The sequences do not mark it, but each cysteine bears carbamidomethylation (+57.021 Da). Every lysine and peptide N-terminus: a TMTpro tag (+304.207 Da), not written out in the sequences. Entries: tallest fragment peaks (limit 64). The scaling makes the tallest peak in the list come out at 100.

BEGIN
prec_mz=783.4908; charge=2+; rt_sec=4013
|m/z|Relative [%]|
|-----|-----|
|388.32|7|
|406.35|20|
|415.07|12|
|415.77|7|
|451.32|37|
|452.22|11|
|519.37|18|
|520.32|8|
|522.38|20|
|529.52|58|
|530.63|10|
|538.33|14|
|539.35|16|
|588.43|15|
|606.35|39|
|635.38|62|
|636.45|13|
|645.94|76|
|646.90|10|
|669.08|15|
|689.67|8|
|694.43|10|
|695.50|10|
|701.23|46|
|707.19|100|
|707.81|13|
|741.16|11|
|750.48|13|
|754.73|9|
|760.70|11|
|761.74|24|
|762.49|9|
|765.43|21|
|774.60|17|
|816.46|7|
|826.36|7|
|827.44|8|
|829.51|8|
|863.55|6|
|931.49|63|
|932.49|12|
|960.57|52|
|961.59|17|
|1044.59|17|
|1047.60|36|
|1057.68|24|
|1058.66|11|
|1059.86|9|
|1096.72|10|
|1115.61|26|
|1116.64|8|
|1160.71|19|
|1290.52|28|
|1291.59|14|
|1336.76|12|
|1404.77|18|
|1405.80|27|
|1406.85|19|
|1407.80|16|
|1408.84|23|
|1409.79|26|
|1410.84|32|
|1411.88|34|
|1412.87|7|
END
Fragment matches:
406.35: b1
451.32: y1
452.22: y1 M+1
519.37: b2
520.32: b2 M+1
522.38: y2
588.43: b3-H2O
606.35: b3
635.38: y3
636.45: y3 M+1
750.48: y4
774.60: prec-H2O(2+)
816.46: b5
863.55: y5
931.49: b6
932.49: b6 M+1
960.57: y6
961.59: y6 M+1
1044.59: b7
1047.60: y7
1115.61: b8
1116.64: b8 M+1
1160.71: y8
Rank 1: TISPLDLAK (prob. 99%)
Elemental formula: C59[13C]14H126N12[15N]4O20
Bond coverage: 8 of 8
Peptide ends: one end was not made by the enzyme
Stretches of unproven order: none

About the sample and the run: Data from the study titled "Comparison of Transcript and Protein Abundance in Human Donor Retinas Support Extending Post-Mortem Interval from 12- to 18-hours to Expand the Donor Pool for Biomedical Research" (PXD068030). The origin of the sample is Homo sapiens. Sample details: material: retina (macular punch inferior to fovea); mixed in multiplex: post-mortem interval 12 h and 18 h, 7 donors; fraction: high pH fraction 31% acetonitrile. Protease used: trypsin. Instrument: Orbitrap Eclipse; fragmentation: CID. The fragment scans are low resolution (about ±0.5 m/z).